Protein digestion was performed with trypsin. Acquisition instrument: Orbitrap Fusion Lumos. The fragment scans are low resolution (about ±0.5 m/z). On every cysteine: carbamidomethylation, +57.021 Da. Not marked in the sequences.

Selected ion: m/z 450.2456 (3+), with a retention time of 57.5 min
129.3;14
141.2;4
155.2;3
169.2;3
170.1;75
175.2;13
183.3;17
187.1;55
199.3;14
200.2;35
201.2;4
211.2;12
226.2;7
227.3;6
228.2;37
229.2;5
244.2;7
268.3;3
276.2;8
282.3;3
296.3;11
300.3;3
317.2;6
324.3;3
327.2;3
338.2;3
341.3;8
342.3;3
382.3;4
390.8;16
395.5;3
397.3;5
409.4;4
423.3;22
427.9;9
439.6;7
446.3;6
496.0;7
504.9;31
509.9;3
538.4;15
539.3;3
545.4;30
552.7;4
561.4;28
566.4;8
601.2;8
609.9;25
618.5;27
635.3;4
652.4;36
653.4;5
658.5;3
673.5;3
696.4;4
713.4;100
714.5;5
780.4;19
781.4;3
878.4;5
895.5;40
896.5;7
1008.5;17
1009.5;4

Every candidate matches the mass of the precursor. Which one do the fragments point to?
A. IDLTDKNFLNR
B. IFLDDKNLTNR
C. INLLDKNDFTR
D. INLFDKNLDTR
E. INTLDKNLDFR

C fits best. b and y ions matched: 5 for A, 3 for B, 14 for C, 10 for D and 4 for E.

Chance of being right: 99%
Peak identities:
175.2 y1
276.2 y2
423.3 y3
538.4 y4
652.4 y5
780.4 y6
390.8 y6^2
895.5 y7
1008.5 y8
504.9 y8^2
561.4 y9^2
618.5 y10^2
228.2 b2
341.3 b3
635.3 y5-NH3
211.2 b2-NH3
200.2 a2
539.3 y4+i
653.4 y5+i
781.4 y6+i
896.5 y7+i
1009.5 y8+i